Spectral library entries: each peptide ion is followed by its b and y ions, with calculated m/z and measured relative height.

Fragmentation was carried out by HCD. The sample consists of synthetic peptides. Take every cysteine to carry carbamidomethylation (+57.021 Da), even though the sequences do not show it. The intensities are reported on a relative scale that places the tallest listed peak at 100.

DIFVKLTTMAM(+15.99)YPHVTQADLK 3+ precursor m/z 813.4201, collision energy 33
1389.683(5) <y12>
1318.646(4) <y11>
1171.611(18) <y10>
1090.032(8) <b19++>
1008.547(68) <y9>
982.503(22) <y17++>
918.455(20) <y16++>
911.495(17) <y8>
861.913(27) <y15++>
832.912(5) <b14++>
811.389(11) <y14++>
774.436(19) <y7>
760.865(10) <y13++>
716.434(19) <b6>
695.345(9) <y12++>
675.367(32) <y6>
659.827(3) <y11++>
634.325(5) <b11++>
574.320(10) <y5>
504.777(19) <y9++>
475.255(21) <b4>
456.251(13) <y8++>
446.261(11) <y4>
376.187(100) <b3>
375.224(11) <y3>
260.197(76) <y2>
229.118(65) <b2>
147.113(46) <y1>

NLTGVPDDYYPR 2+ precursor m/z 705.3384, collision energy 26
1295.627(1) <y11>
1182.543(27) <y10>
1138.505(1) <b10>
1081.495(22) <y9>
1024.473(4) <y8>
975.442(1) <b9>
925.405(100) <y7>
828.352(1) <y6>
713.325(4) <y5>
648.317(1) <y11++>
598.298(4) <y4>
591.775(2) <y10++>
582.325(1) <b6>
512.740(1) <y8++>
485.272(16) <b5>
463.206(12) <y7++>
435.235(1) <y3>
386.203(8) <b4>
329.182(7) <b3>
272.172(3) <y2>
228.134(21) <b2>
175.119(1) <y1>

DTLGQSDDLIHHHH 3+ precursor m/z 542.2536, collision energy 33
1110.508(2) <y9>
704.839(8) <y12++>
680.338(3) <y5>
648.297(24) <y11++>
602.278(2) <b6>
567.253(5) <y4>
555.757(8) <y9++>
512.241(3) <y8++>
454.728(2) <y7++>
430.195(4) <y3>
397.214(2) <y6++>
387.187(3) <b4>
340.672(1) <y5++>
293.136(4) <y2>
284.130(1) <y4++>
217.082(32) <b2>
156.077(100) <y1>

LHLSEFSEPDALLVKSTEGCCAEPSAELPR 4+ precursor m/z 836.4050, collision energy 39
1551.805(2) <b14>
1452.737(3) <b13>
1346.583(1) <y12>
1339.653(5) <b12>
1226.569(8) <b11>
1155.532(4) <b10>
1129.531(3) <y10>
969.500(8) <y9>
943.452(17) <b8>
898.463(10) <y8>
896.404(1) <y16++>
814.409(5) <b7>
769.420(100) <y7>
727.377(10) <b6>
672.367(23) <y6>
670.330(2) <b12++>
613.788(4) <b11++>
585.336(12) <y5>
580.309(8) <b5>
578.269(1) <b10++>
514.298(8) <y4>
451.266(4) <b4>
385.256(12) <y3>
385.214(9) <y7++>
364.234(18) <b3>
272.172(15) <y2>
251.150(32) <b2>
175.119(7) <y1>

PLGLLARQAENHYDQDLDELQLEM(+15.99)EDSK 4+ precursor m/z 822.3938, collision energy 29
1300.712(7) <b12>
1210.596(15) <b21++>
1146.566(20) <b20++>
1108.519(7) <y9>
1090.024(100) <b19++>
1049.610(5) <b10>
1025.503(73) <b18++>
995.435(32) <y8>
967.990(16) <b17++>
911.448(54) <b16++>
867.376(70) <y7>
853.934(10) <b15++>
807.400(7) <b21+++>
789.905(15) <b14++>
754.292(55) <y6>
732.391(4) <b13++>
727.019(15) <b19+++>
684.004(42) <b18+++>
650.860(6) <b12++>
625.250(20) <y5>
607.967(26) <b16+++>
554.763(5) <y9++>
498.221(3) <y8++>
478.214(9) <y4>
434.192(7) <y7++>
381.250(3) <b4>
349.172(10) <y3>
268.166(6) <b3>
234.145(18) <y2>
211.144(13) <b2>
147.113(9) <y1>

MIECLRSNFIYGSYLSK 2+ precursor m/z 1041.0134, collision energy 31
1934.914(2) <b16>
1847.882(16) <b15>
1734.798(20) <b14>
1571.734(20) <b13>
1484.703(13) <b12>
1434.738(2) <y12>
1427.681(41) <b11>
1278.636(7) <y11>
1264.618(80) <b10>
1191.604(2) <y10>
1151.534(35) <b9>
1077.562(5) <y9>
1004.465(15) <b8>
975.493(5) <y16++>
967.961(5) <b16++>
930.493(13) <y8>
924.445(3) <b15++>
918.951(14) <y15++>
890.422(3) <b7>
867.903(2) <b14++>
854.430(20) <y14++>
817.409(60) <y7>
803.390(15) <b6>
786.371(15) <b13++>
742.855(12) <b12++>
714.344(15) <b11++>
654.346(54) <y6>
647.289(2) <b5>
632.812(22) <b10++>
597.324(17) <y5>
576.270(31) <b9++>
534.205(6) <b4>
510.292(32) <y4>
374.174(7) <b3>
347.229(59) <y3>
245.132(15) <b2>
234.145(100) <y2>
147.113(28) <y1>